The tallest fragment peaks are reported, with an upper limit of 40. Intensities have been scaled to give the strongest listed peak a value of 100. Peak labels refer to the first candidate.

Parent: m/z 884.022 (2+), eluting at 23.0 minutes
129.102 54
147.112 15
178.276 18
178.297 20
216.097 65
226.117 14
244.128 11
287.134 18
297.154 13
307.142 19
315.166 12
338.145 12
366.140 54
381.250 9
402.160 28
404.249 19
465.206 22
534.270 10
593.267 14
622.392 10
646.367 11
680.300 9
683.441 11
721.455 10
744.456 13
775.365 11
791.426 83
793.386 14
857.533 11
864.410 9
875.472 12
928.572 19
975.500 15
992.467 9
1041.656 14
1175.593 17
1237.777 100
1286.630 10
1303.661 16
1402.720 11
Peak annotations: 147.112 y1+, 404.249 y4+, 744.456 y7+, 857.533 y8+, 928.572 y9+, 1041.656 y10+, 1237.777 y12+, 683.441 y13++, 216.097 b2+, 287.134 b3+, 402.160 b4+, 129.102 y1-H2O+, 315.166 int(ADK), 381.250 int(PVLA), 622.392 int(PVLAIQ)
Putative IDs: {"SQADKPVLAIQVLGTVK": 0.99}
Modifications: none; Molecular formula: C79H139N21O24; Monoisotopic mass: 1766.0302 Da; Intensity explained: 47%; Cleavages seen: 10 of 16; Protein match: Y-box-binding protein 2 (Ybx2, Q9Z2C8); Protein positions: 85-101; Order not shown by the fragments: S1-Q2, P6-V7, Q11-L13, G14-V16

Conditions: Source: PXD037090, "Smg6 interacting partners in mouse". This sample is of Mus musculus origin. Experimental condition: material: chromatoid body from testis; genotype: control (Smg6 floxed, Ngn3-Cre negative); extract: DDX4 immunoprecipitation (chromatoid body isolation). Cleavage enzyme: trypsin. Mass spectrometer: LTQ Orbitrap Elite. Fragmentation method: HCD.